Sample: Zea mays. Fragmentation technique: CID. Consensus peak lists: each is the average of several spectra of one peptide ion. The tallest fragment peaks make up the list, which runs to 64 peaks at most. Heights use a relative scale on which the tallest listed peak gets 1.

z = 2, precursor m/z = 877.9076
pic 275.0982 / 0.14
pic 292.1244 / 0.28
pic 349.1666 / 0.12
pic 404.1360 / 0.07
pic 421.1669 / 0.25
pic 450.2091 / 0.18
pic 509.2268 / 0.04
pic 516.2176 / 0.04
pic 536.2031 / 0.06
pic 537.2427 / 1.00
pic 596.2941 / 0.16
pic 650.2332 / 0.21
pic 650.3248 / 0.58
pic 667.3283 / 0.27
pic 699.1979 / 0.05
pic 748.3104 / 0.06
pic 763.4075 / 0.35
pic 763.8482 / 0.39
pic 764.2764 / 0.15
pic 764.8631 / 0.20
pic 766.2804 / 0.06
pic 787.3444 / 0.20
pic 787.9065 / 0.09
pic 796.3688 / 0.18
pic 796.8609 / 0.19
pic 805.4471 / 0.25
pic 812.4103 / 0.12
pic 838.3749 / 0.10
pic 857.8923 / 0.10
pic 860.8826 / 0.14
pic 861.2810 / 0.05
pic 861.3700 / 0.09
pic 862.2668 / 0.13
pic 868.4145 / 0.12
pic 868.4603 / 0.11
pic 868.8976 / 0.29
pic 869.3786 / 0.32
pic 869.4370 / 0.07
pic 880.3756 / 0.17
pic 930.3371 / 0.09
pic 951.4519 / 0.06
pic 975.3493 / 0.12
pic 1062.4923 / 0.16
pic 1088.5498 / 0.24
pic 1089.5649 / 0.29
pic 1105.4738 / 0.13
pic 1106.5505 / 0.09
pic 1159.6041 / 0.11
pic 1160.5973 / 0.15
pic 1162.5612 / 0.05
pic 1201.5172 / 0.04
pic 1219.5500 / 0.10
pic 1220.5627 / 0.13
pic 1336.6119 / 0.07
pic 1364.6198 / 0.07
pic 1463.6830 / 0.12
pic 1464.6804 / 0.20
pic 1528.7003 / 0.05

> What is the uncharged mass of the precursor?
1753.801 Da, obtained as 2 × (m/z − 1.00728).

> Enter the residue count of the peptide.
15 residues in total.

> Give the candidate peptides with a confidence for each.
{"YQENDNDLLLSTSDK": 0.99}

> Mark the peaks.
349.1666: y3, 450.2091: y4, 537.2427: y5, 650.3248: y6, 763.4075: y7, 1220.5627: y11, 1463.6830: y13, 796.3688: y14^2, 292.1244: b2, 421.1669: b3, 650.2332: b5, 764.2764: b6, 1105.4738: b9, 1088.5498: y10-NH3, 787.3444: y14-H2O^2, 275.0982: b2-NH3, 404.1360: b3-NH3, 861.2810: b7-H2O, 862.2668: b7-NH3, 975.3493: b8-NH3, 1201.5172: b10-NH3, 868.8976: parent-H2O^2, 869.3786: parent-NH3^2, 796.8609: y14^2 iso1, 1089.5649: y10-NH3 iso1, 1464.6804: y13 iso1

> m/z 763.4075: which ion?
Assignment for m/z 763.4075: y7, i.e. the last 7 residues (LLSTSDK), charge 1+.

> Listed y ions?
y3, y4, y5, y6, y7, y11, y13 and y14.

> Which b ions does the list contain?
b2, b3, b5, b6 and b9.